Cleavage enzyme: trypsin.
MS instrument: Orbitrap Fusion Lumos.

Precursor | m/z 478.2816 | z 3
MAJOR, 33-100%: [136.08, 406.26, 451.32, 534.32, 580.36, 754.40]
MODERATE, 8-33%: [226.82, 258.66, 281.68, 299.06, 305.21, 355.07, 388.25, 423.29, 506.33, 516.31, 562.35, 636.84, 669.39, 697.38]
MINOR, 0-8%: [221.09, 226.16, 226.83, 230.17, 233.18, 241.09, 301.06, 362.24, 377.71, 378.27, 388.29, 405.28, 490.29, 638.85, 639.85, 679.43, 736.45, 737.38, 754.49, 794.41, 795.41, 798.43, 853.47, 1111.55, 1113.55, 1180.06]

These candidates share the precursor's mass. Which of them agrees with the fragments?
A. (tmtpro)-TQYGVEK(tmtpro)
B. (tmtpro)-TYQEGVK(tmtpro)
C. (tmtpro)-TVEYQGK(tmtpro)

Choose A, (tmtpro)-TQYGVEK(tmtpro). Matched b and y ions: 10 for A, 5 for B and 3 for C.

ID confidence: firm
Peak annotations: 136.08 is Y immonium, 221.09 is YG internal, 226.16 is y1^2, 281.68 is y2-H2O^2, 305.21 is cleaved tag, 378.27 is a1, 406.26 is b1, 451.32 is y1, 506.33 is a2, 516.31 is b2-H2O, 534.32 is b2, 562.35 is y2-H2O, 580.36 is y2, 669.39 is a3, 679.43 is y3, 697.38 is b3, 736.45 is y4, 737.38 is b4-NH3, 754.40 is b4, 853.47 is b5